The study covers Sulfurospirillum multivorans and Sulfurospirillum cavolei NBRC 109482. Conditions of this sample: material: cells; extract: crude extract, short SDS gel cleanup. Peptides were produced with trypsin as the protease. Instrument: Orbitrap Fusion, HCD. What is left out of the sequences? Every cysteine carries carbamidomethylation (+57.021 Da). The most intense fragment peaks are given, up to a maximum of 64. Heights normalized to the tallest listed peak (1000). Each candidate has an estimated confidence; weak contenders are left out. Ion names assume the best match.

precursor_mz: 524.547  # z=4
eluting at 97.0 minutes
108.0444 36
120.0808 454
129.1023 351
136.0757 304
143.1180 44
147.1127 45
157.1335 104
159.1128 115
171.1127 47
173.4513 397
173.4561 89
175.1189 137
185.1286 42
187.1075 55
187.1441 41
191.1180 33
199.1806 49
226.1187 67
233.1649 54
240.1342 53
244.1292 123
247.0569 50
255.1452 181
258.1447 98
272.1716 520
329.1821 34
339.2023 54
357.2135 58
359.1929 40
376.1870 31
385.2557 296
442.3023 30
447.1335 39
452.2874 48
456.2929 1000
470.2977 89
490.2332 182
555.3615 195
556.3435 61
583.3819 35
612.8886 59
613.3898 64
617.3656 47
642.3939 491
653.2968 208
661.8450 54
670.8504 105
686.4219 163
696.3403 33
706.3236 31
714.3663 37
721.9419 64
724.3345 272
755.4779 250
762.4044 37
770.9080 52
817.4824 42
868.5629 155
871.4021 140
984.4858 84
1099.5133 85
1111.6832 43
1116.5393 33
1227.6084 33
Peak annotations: 120.0808 F immonium | 136.0757 Y immonium | 143.1180 VA-CO internal | 157.1335 AL-CO internal | 159.1128 SV-CO internal | 171.1127 VA internal | 175.1189 y1 | 185.1286 AL internal | 187.1075 SV internal | 240.1342 b2-H2O | 244.1292 DK internal | 255.1452 y2-NH3 | 258.1447 b2 | 272.1716 y2 | 357.2135 LDK internal | 359.1929 b3 | 376.1870 FLD internal | 385.2557 y3 | 442.3023 KLIS internal | 456.2929 y4 | 470.2977 LDKL internal | 490.2332 b4 | 555.3615 y5 | 556.3435 y10++ | 612.8886 y11++ | 613.3898 y11++ iso1 | 642.3939 y6 | 653.2968 b5 | 661.8450 b11-H2O++ | 670.8504 b11++ | 686.4219 y12++ | 696.3403 a6 | 706.3236 b6-H2O | 721.9419 y13++ | 724.3345 b6 | 755.4779 y7 | 770.9080 b13++ | 868.5629 y8 | 871.4021 b7 | 984.4858 b8 | 1099.5133 b9 | 1111.6832 y10 | 1227.6084 b10
Peptide call: KETMYAFLDKLISVALPR (99%)
Modified residues: none
Monoisotopic mass: 2094.1547 Da
Explained intensity: 80%
Backbone bonds with an ion: 16 of 17
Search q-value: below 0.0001
Protein: Large ribosomal subunit protein uL5 (rplE, A0AA86AQP0)
Measured neutral mass: 2094.159 Da
Stretches of unproven order: K1-E2